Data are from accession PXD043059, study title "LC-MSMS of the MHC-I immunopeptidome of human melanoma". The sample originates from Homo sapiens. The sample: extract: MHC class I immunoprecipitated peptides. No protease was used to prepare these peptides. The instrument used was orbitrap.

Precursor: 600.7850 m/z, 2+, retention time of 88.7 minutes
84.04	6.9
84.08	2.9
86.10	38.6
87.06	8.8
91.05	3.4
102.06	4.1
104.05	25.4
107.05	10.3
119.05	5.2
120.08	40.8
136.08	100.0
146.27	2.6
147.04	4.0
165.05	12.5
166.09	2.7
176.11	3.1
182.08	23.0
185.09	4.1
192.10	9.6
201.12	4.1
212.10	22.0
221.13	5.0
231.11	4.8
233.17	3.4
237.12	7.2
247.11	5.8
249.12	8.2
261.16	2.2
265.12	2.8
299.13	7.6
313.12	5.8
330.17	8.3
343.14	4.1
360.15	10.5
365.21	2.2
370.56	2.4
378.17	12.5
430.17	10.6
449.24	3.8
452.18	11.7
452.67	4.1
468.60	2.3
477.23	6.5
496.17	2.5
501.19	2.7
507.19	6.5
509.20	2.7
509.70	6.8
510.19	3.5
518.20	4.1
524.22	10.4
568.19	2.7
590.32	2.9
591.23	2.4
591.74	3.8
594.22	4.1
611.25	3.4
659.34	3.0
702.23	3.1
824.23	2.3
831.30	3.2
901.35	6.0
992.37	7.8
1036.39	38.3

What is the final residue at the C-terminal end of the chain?
Tyrosine, i.e. Y.

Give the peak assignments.
84.04 = E-18 immonium; 86.10 = L/I immonium; 87.06 = N immonium; 102.06 = E immonium; 104.05 = M immonium; 120.08 = F immonium; 136.08 = Y immonium; 182.08 = y1; 185.09 = internal SP; 201.12 = internal LS; 212.10 = internal PN; 221.13 = a2; 231.11 = b2-18; 249.12 = b2; 299.13 = internal SPN; 313.12 = y2; 330.17 = internal TEV; 343.14 = internal PNM; 360.15 = b3-18; 378.17 = b3; 430.17 = internal SPNM; 449.24 = a4; 477.23 = b4; 507.19 = y4-17; 524.22 = y4; 590.32 = b5; 594.22 = y5-17; 611.25 = y5; 659.34 = b6-18

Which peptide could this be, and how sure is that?
FTEVLSPNMY
Estimated probability: 99%

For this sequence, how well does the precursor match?
The expected m/z is 600.7839, making the error +1.8 ppm.

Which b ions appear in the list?
b2, b3, b4 and b5.